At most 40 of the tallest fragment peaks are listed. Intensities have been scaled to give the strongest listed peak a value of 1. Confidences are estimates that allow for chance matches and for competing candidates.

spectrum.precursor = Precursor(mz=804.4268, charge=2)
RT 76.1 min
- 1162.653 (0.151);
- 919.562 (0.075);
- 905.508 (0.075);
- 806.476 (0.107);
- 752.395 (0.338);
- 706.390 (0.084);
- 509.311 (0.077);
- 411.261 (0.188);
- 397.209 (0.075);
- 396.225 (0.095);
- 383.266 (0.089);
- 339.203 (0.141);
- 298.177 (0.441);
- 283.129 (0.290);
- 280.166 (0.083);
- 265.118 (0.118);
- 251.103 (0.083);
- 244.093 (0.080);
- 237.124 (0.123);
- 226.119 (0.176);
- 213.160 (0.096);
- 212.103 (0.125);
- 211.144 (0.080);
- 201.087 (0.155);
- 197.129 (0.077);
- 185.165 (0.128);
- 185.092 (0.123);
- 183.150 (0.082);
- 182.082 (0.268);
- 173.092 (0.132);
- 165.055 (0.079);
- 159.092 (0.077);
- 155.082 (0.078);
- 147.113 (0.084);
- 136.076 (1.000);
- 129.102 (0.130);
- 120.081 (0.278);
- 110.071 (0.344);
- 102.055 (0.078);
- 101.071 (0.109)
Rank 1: SPLLPQLGLGADYTY
Confidence in the match: 0.90
PTMs: none; Chemical formula: C75H114N16O23; Theoretical neutral mass: 1606.8243 Da; Precursor mass error: +9.2 ppm; Explained intensity: 59%; Bonds covered: 8 of 14; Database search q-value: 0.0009; Residues whose order the peaks leave open: S1-P2, P5-G8, G10-D12
Ions assigned: 101.071 [imm Q], 136.076 [imm Y], 182.082 [y1], 183.150 [internal PL-28], 185.092 [b2], 211.144 [internal PL], 226.119 [internal PQ], 244.093 [internal GAD], 265.118 [y2-18], 280.166 [b3-18], 283.129 [y2], 298.177 [b3], 339.203 [internal LPQ], 383.266 [a4], 396.225 [internal PQLG], 411.261 [b4], 509.311 [internal PQLGL], 806.476 [b8], 919.562 [b9], 1162.653 [b12]

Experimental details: Cleaved with trypsin. These are HCD spectra.